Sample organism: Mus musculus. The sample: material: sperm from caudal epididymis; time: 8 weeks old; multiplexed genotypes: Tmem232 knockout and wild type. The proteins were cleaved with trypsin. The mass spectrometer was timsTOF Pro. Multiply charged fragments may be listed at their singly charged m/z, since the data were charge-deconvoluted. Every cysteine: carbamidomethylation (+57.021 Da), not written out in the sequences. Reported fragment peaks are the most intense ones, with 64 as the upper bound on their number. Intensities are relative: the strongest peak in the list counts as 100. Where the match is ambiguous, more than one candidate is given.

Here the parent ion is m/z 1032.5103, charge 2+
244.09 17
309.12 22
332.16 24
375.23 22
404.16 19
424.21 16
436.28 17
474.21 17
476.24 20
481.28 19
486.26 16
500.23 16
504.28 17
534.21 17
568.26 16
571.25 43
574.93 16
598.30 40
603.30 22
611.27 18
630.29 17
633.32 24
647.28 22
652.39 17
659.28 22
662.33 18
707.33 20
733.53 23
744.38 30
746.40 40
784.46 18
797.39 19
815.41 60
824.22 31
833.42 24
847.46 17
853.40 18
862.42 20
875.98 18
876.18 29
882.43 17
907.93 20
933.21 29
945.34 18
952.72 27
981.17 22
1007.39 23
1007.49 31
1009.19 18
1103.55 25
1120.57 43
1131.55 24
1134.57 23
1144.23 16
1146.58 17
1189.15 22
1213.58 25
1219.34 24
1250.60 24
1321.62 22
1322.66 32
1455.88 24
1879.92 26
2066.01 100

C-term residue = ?
Arginine (R)

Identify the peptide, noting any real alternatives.
1) SVVGCIQAELCTIEEVTR, probability 99%

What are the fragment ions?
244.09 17 unknown
309.12 22 unknown
332.16 24 unknown
375.23 22 y3
404.16 19 unknown
424.21 16 unknown
436.28 17 unknown
474.21 17 unknown
476.24 20 unknown
481.28 19 unknown
486.26 16 y4-H2O
500.23 16 unknown
504.28 17 y4
534.21 17 unknown
568.26 16 unknown
571.25 43 unknown
574.93 16 unknown
598.30 40 b6-H2O
603.30 22 unknown
611.27 18 unknown
630.29 17 unknown
633.32 24 y5
647.28 22 unknown
652.39 17 unknown
659.28 22 unknown
662.33 18 unknown
707.33 20 unknown
733.53 23 unknown
744.38 30 b7
746.40 40 y6
784.46 18 unknown
797.39 19 b8-H2O
815.41 60 b8
824.22 31 unknown
833.42 24 unknown
847.46 17 y7
853.40 18 unknown
862.42 20 unknown
875.98 18 unknown
876.18 29 unknown
882.43 17 unknown
907.93 20 unknown
933.21 29 unknown
945.34 18 unknown
952.72 27 unknown
981.17 22 unknown
1007.39 23 unknown
1007.49 31 y8
1009.19 18 unknown
1103.55 25 y9-NH3
1120.57 43 y9
1131.55 24 unknown
1134.57 23 unknown
1144.23 16 unknown
1146.58 17 unknown
1189.15 22 unknown
1213.58 25 unknown
1219.34 24 unknown
1250.60 24 unknown
1321.62 22 unknown
1322.66 32 unknown
1455.88 24 unknown
1879.92 26 unknown
2066.01 100 unknown

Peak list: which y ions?
y3, y4, y5, y6, y7, y8 and y9.

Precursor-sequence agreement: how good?
Calculated m/z: 1032.5086; error: +1.6 ppm.